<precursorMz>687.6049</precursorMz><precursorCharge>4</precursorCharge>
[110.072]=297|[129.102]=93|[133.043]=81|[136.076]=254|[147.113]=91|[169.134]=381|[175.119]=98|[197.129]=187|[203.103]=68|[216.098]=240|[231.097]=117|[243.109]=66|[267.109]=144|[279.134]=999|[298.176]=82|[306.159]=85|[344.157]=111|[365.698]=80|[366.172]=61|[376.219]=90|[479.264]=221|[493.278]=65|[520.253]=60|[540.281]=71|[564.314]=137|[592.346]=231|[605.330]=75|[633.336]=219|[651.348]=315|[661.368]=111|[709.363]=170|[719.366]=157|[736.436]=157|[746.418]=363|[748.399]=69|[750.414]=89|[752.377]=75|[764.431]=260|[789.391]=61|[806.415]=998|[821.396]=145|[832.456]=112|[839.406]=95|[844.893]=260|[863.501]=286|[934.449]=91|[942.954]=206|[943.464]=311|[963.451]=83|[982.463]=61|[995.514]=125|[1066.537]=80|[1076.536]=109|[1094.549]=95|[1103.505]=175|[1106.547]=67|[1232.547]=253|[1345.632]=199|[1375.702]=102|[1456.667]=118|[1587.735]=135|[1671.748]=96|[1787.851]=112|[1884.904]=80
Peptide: LLEHASIVPVTNQIEC[Carbamidomethyl]HP[Oxidation]YLNQR
Confidence: 25%
Measured neutral mass: 2746.390 Da
Assignments: 110.072 [imm. H], 133.043 [imm. C(cam)], 136.076 [imm. Y], 169.134 [int(VP-CO)], 175.119 [y_1], 197.129 [int(VP)], 216.098 [int(TN)], 243.109 [int(NQ)], 267.109 [int(EH)], 298.176 [int(PVT)], 344.157 [int(TNQ)], 493.278 [b_4], 540.281 [int(PVTNQ)], 564.314 [b_5], 633.336 [b_6-H2O], 651.348 [b_6], 736.436 [a_7], 746.418 [b_7-H2O], 752.377 [y_19+++], 764.431 [b_7], 789.391 [y_6-NH3], 806.415 [y_6], 844.893 [y_13++], 863.501 [b_8], 934.449 [y_15-NH3++], 942.954 [y_15++], 943.464 [y_15++ iso1], 1103.505 [y_8], 1232.547 [y_9], 1345.632 [y_10], 1456.667 [y_11-NH3], 1587.735 [y_12], 1671.748 [y_13-NH3], 1787.851 [y_14], 1884.904 [y_15]

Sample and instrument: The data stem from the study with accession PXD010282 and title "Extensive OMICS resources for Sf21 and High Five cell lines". The study covers Spodoptera frugiperda and Trichoplusia ni. The enzyme used for digestion was trypsin. Where isotope peaks gave a fragment's charge, it was converted to its singly charged m/z.